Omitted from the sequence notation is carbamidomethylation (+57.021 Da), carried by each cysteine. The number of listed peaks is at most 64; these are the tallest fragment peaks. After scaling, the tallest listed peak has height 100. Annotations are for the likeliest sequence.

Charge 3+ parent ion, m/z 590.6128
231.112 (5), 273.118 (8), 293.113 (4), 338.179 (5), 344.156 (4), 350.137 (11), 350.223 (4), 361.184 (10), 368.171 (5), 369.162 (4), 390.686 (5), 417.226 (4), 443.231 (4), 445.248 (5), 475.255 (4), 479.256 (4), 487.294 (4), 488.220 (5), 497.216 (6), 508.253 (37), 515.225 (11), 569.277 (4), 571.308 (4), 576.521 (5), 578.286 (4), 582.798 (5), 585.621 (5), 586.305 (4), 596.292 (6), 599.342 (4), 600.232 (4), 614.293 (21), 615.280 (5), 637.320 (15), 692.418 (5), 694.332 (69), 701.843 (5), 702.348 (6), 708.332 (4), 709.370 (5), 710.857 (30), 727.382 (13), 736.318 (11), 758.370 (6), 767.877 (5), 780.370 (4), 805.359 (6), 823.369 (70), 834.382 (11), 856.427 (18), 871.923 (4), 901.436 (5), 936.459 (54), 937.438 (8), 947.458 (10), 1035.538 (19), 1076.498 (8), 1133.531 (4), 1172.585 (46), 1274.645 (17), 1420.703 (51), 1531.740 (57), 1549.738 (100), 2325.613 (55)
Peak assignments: y3 +ADR 361.184, y4 +F 508.253, y5 +W 694.332, y6 +E 823.369, y7 +L 936.459, y8 +V 1035.538, y9 +H 1172.585, y10++ +T 637.320, y11 +F 1420.703, y11++ 710.857, y12 +E 1549.738, b3 +GYE 350.137, b7 834.382, b8 +L 947.458, b9 +E 1076.498, y2-NH3 273.118, y3-NH3 344.156, y6-H2O 805.359, y9-NH3++ 578.286, y11-H2O++ 701.843, y11-NH3++ 702.348, y12-H2O 1531.740, internal YE 293.113, internal EFTH 515.225
Match: GYEFTHVLEWFADR (0.99)
PTMs: none; Calculated mass: 1768.8209 Da; Share of listed intensity explained: 69%; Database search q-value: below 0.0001; Order not fixed by the main ion series: G1-Y2, A12-R14

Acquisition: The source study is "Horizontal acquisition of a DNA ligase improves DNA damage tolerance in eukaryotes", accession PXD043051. The biological material was derived from Adineta vaga. The protein sample was treated with trypsin for digestion. Spectrometer: timsTOF Pro.